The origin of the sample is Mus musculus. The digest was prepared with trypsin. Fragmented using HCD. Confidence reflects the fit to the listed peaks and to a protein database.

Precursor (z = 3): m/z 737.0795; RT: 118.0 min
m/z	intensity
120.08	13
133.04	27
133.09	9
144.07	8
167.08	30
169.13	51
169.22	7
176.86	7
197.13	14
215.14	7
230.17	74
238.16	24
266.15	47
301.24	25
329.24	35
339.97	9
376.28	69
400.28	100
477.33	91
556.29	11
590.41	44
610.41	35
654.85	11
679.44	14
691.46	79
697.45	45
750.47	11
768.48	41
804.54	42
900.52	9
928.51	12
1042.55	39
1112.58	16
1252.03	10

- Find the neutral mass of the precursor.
  Computed: 2208.217 Da. Method: (m/z − 1.00728) × 3.

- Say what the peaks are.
  376.28 [y1+ +K(tmt)], 477.33 [y2+ +T], 590.41 [y3+ +L], 691.46 [y4+ +T], 804.54 [y5+ +L], 329.24 [b1+ +(tmt)-V], 400.28 [b2+ +A], 610.41 [b4+ +PL], 697.45 [b5+ +S], 768.48 [b6+ +A], 928.51 [b7+ +C(cam)], 1042.55 [b8+ +N], 679.44 [b5-H2O+], 750.47 [b6-H2O+], 301.24 [a1+], 900.52 [a7+], 169.13 [PV-CO internal], 197.13 [PV internal], 215.14 [LT internal], 133.04 [C(cam) immonium], 230.17 [cleaved tag]

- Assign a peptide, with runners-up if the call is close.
  (tmt)-VAPLSAC(cam)NS(ph)PVLTLTK(tmt)
Probability: 99%